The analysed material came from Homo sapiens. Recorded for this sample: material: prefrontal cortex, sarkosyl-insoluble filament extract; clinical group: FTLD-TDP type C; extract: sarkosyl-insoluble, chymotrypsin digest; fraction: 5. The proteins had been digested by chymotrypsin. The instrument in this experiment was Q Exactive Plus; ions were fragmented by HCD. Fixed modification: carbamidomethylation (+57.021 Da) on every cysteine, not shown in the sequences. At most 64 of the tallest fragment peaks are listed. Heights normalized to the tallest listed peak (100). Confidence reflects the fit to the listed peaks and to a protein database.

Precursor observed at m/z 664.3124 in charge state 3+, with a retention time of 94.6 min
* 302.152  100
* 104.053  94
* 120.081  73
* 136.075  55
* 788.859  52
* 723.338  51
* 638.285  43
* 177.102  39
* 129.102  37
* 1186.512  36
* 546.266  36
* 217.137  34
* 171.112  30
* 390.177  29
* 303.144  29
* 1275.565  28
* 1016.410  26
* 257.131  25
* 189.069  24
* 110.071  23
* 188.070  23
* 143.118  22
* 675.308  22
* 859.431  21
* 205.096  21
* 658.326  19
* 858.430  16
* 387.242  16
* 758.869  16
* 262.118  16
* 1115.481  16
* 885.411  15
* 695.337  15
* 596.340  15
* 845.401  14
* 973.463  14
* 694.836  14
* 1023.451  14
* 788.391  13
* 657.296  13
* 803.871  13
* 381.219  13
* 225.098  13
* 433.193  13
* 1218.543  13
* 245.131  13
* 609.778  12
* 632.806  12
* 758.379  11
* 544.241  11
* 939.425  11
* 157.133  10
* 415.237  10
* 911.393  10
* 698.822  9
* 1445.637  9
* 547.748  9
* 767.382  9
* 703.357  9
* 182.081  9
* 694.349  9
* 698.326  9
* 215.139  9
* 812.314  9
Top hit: LGMIMGLGGGMDFDSKKAY
Match probability: 90%
Modified residues: none; Elemental formula: C87H139N21O26S3; Error: -10.5 ppm; Intensity explained: 53%; Bonds covered: 11 of 18; Organism: Homo sapiens; Precursor neutral mass: 1989.915 Da
Ions assigned: y1 at 182.081, y5 at 596.340, y7 at 858.430, y8 at 973.463, y11 at 1218.543, y11^2+ at 609.778, y12 at 1275.565, y12^2+ at 638.285, y14^2+ at 723.338, y15^2+ at 788.859, y16^2+ at 845.401, y18^2+ at 939.425, b2 at 171.112, b3 at 302.152, b4 at 415.237, y9-NH3^2+ at 544.241, a2 at 143.118, a4 at 387.242, internal GM at 189.069, internal MI-CO at 217.137, internal MI at 245.131, internal GMIM at 433.193, M immonium at 104.053, F immonium at 120.081, Y immonium at 136.075